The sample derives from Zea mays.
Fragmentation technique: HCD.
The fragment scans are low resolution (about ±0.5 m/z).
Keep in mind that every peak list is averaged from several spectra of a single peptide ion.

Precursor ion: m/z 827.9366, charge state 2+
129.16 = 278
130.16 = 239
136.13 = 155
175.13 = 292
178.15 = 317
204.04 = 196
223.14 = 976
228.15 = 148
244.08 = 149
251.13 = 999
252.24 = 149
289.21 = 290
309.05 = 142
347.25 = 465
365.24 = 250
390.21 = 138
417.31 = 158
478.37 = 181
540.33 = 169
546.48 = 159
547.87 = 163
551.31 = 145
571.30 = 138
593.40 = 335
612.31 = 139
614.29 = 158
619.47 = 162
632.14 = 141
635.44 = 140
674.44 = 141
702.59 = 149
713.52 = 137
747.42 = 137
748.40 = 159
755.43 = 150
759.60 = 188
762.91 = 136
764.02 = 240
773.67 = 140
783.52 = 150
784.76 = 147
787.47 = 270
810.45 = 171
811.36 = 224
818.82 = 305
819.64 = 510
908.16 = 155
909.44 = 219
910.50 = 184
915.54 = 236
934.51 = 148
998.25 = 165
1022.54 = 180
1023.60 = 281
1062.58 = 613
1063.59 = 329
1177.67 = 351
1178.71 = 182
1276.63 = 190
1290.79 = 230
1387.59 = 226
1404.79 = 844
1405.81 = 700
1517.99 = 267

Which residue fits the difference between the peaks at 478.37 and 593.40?
Gap of 115.03 observed, consistent with residue mass 115.03 for aspartate (D).

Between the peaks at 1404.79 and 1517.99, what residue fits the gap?
The distance between the peaks is 113.20, which fits the residue mass of leucine or isoleucine (L/I), 113.08.

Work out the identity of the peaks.
417.31 (y4) | 674.44 (y6) | 787.47 (y7) | 915.54 (y8) | 1062.58 (y9) | 1177.67 (y10) | 1290.79 (y11) | 1404.79 (y12) | 1517.99 (y13) | 759.60 (y13++) | 251.13 (b2) | 365.24 (b3) | 478.37 (b4) | 593.40 (b5) | 129.16 (y1-H2O) | 347.25 (b3-H2O) | 223.14 (a2) | 818.82 (precursor-H2O++) | 1063.59 (y9 M+1) | 1178.71 (y10 M+1) | 1405.81 (y12 M+1)

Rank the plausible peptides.
- HLNLDFQLQEGGRK | 99%

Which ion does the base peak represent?
The annotation at m/z 251.13 is b2, which stands for the first 2 residues (HL), charge 1+.

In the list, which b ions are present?
b2, b3, b4 and b5.

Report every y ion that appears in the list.
y4, y6, y7, y8, y9, y10, y11, y12 and y13.